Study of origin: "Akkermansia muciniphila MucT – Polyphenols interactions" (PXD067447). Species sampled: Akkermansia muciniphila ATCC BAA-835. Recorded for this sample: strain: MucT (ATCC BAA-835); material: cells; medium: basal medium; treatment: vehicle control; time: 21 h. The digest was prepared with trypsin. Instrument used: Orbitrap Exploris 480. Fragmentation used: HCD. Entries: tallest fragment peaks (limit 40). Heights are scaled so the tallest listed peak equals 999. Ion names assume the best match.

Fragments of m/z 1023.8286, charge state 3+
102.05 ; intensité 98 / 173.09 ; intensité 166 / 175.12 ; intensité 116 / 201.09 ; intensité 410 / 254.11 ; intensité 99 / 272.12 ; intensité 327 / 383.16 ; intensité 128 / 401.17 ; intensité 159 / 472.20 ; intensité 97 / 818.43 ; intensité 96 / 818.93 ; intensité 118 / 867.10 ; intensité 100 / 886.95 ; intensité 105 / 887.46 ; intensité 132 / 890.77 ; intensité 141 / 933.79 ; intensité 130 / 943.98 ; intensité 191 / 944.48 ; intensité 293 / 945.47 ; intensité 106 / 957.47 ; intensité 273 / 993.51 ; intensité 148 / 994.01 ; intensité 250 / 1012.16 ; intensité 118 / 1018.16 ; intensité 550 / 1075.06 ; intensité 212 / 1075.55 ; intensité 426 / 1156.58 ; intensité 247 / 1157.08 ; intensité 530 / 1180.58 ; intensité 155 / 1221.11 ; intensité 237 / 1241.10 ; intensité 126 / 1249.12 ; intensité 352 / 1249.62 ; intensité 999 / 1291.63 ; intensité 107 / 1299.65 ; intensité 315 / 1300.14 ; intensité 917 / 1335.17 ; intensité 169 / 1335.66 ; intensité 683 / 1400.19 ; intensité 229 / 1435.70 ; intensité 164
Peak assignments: 175.12 y1 +R, 1180.58 y11, 818.43 y14++ +RWL, 886.95 y15++ +H, 943.98 y16++ +N, 993.51 y17++ +V, 1075.06 y18++ +Y, 1156.58 y19++ +Y, 1249.12 y21++ +GQ, 1299.65 y22++ +T, 1335.17 y23++ +A, 201.09 b2 +EA, 272.12 b3 +A, 401.17 b4 +E, 472.20 b5 +A, 254.11 b3-H2O, 383.16 b4-H2O, 102.05 a1, 173.09 a2, 1018.16 prec-NH3+++, 818.93 y14++ iso1, 887.46 y15++ iso1, 944.48 y16++ iso1, 994.01 y17++ iso1, 1157.08 y19++ iso1, 1249.62 y21++ iso1, 1300.14 y22++ iso1
Putative peptide: EAAEATGQYYVNHRWLGGMLTNMSTIR (99%)
Elemental formula: C133H205N39O41S2; Matched intensity: 72%; Protein: Small ribosomal subunit protein uS2 (rpsB, B2UPX6); Protein positions: 82-108; Organism: Akkermansia muciniphila; Observed mass: 3068.464 Da